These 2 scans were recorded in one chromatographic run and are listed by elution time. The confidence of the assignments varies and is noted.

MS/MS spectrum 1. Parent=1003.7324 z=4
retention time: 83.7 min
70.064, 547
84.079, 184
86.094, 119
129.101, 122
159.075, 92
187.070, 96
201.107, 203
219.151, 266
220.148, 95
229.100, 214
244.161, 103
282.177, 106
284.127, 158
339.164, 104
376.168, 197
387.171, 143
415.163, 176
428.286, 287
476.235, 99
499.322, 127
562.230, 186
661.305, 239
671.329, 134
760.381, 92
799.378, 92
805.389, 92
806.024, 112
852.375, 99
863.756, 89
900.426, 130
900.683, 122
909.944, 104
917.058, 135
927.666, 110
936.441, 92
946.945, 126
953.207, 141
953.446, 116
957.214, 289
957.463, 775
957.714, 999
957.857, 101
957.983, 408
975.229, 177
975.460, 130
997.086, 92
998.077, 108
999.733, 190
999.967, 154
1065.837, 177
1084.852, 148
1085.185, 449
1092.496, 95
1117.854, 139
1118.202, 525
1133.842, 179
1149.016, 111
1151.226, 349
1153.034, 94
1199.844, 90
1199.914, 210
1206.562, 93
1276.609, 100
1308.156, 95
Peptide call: DAPMFVVGVNEHEYKPELDIVSNASC[Carbamidomethyl]TTNC[Carbamidomethyl]LAPLAK + a sodium ion in place of a proton (+21.982 Da) (site open)
Reliability: 40%
Runners-up: another sequence or form (confidence 60%)
Fragment annotation: {"70.064": "imm. P", "84.079": "imm. K-NH3", "86.094": "imm. L/I", "129.101": "y1-H2O", "159.075": "a2", "187.070": "b2", "284.127": "b3", "376.168": "internal PMF", "387.171": "a4", "415.163": "b4", "428.286": "y4", "499.322": "y5", "562.230": "b5", "661.305": "b6", "760.381": "b7", "799.378": "b8-H2O", "957.214": "y34 4+", "957.463": "y34 4+ isotope", "957.714": "y34 4+ 2nd isotope", "975.460": "b26 3+", "1065.837": "y28 3+", "1084.852": "y29 3+", "1085.185": "y29 3+ isotope", "1117.854": "y30 3+", "1199.914": "y32 3+"}

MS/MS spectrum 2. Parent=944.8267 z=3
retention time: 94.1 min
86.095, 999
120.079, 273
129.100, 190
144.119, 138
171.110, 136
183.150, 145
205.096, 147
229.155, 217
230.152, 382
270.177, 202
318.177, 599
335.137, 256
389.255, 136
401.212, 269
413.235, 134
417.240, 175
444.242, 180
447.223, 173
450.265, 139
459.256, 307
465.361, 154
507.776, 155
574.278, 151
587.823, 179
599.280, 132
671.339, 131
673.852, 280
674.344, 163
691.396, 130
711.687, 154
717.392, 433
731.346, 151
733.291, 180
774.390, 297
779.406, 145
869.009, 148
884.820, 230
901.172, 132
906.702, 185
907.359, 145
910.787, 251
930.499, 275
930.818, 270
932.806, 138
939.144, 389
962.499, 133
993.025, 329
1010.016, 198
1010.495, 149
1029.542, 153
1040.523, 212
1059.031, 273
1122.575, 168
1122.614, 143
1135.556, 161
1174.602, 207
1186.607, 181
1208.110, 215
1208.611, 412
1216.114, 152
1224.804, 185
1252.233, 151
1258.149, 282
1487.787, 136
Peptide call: FGIVEGLM[Oxidation]TTVHS[Formyl]ITATQKTVDGPSAK
Reliability: 10%
Runners-up: FGIVEGLM[Oxidation]TTVHSITAT[Formyl]QKTVDGPSAK (confidence 5%); FGIVEGLM[Oxidation]TTVHSIT[Formyl]ATQKTVDGPSAK (confidence 5%); FGIVEGLM[Oxidation]TTVHSITATQKT[Formyl]VDGPSAK (confidence 5%); another sequence or form (confidence 75%)
Fragment annotation (best match): {"86.095": "imm. L/I", "120.079": "imm. F", "129.100": "y1-H2O", "205.096": "b2", "318.177": "b3", "444.242": "internal KTVD", "459.256": "y5", "574.278": "y6", "774.390": "y8", "939.144": "prec-NH3 3+", "1059.031": "y20 2+", "1135.556": "y22-NH3 2+", "1208.611": "y23 2+", "1216.114": "b23 2+", "1258.149": "y24 2+"}

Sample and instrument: Sample: Morus alba. The digestion used trypsin. The instrument in this experiment was 6550 iFunnel Q-TOF LC/MS; ions were fragmented by CID.